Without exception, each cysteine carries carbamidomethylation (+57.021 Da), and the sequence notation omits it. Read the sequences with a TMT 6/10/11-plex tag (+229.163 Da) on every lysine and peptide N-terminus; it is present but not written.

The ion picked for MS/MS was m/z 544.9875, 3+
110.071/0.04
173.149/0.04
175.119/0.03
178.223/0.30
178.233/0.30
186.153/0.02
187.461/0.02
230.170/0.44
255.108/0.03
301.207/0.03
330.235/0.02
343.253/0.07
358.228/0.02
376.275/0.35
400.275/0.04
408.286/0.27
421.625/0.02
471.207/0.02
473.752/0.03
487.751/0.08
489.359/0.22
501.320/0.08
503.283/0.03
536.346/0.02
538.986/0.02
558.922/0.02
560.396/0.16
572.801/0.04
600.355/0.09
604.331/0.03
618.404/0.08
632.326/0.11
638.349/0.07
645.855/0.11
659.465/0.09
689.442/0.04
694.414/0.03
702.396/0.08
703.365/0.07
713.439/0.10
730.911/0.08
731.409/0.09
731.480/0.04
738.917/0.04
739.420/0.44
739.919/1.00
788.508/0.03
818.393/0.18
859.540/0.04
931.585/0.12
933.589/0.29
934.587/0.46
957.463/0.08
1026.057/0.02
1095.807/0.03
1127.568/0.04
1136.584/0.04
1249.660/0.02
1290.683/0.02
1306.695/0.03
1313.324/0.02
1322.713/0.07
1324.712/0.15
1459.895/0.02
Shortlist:
* ICEADRVAIK (high)
PTMs: only the fixed ones | Molecular formula: C65[13C]8H127N17[15N]2O20S | Intensity explained: 36% | Backbone bonds with an ion: 9 of 9 | From protein: Exportin-2 (Cse1l, A0ABK0L107) | Protein positions: 84-93 | Organism: Rattus norvegicus
Fragment matches: 230.170 (intact tag), 330.235 (y4^2), 343.253 (b1), 376.275 (y1), 408.286 (y5^2), 487.751 (b6^2), 489.359 (y2), 501.320 (y7^2), 503.283 (b2), 538.986 (p-H2O^3), 560.396 (y3), 572.801 (b8^2), 604.331 (a3), 632.326 (b3), 645.855 (y9^2), 659.465 (y4), 703.365 (b4), 818.393 (b5), 957.463 (b6-NH3), 1127.568 (b8-NH3)

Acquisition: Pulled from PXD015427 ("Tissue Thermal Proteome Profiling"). The sample under study is from Rattus norvegicus. Proteolysis was carried out with trypsin. Data were collected with HCD fragmentation on Q Exactive.